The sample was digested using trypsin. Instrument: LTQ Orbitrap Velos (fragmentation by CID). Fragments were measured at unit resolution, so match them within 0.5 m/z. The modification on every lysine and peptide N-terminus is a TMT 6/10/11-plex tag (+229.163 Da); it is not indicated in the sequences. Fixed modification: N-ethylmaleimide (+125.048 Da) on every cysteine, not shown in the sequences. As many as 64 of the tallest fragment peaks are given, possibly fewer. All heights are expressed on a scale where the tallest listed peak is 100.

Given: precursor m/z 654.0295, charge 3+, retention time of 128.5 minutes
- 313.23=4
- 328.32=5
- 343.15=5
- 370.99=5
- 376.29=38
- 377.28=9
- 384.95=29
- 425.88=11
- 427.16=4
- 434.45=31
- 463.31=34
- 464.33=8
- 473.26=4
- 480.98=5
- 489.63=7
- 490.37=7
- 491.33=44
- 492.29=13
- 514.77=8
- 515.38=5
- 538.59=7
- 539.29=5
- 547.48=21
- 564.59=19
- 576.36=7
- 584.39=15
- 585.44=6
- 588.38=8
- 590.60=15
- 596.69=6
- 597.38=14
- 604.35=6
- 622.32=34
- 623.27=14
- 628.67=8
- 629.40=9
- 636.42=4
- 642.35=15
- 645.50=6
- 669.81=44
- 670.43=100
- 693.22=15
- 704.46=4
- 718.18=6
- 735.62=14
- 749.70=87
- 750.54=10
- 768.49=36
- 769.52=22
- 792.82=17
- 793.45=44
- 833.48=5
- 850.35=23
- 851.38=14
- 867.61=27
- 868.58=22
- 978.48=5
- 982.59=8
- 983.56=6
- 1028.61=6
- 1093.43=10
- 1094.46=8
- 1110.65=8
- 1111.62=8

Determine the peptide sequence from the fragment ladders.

Converting the precursor at m/z 654.0295 (3+) to neutral mass gives 1959.067 Da.

y ladder, read from the C-terminal end, beginning with water plus a proton (19.018):
y1 376.29: +357.27 = K(+229.16)
y2 491.33: +115.04 = D
y3 622.32: +130.99 = M
y4 850.35: +228.03 = C(+125.05)
y5 978.48: +128.13 = Q
y6 1093.43: +114.95 = D
Gap between the last y ion and the whole peptide (MH+): 866.64 = residues left unassigned

b series, read from the N-terminus, beginning at a proton (1.007):
b1 343.15: +342.14 = L/I with the terminal +229.16
b3 584.39: +241.24 = a gap, perhaps L/I + Q
b5 768.49: +184.10 = a gap, perhaps A + L/I, or P + S
b6 867.61: +99.12 = V
b7 982.59: +114.98 = D
b8 1110.65: +128.06 = Q

Partial sequence: L[241.24][184.10]VDQCMDK. Each L may be isoleucine.

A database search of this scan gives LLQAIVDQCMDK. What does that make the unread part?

241.24 Da is LQ, whose residues add up to 241.143.
184.10 Da is AI, whose residues add up to 184.121.
Whole peptide: calculated 1959.058 Da, measured 1959.067.

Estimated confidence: 0.99
Matched peaks:
b1: 343.15
y1: 376.29
y1 M+1: 377.28
b5²⁺: 384.95
b6²⁺: 434.45
y2-H2O: 473.26
y2: 491.33
y2 M+1: 492.29
y6²⁺: 547.48
b3: 584.39
b3 M+1: 585.44
y7²⁺: 596.69
y3-H2O: 604.35
y3: 622.32
y3 M+1: 623.27
b9²⁺: 669.81
b10²⁺: 735.62
b5: 768.49
b5 M+1: 769.52
b11²⁺: 792.82
y4: 850.35
y4 M+1: 851.38
b6: 867.61
y5: 978.48
b7: 982.59
b7 M+1: 983.56
y6: 1093.43
y6 M+1: 1094.46
b8: 1110.65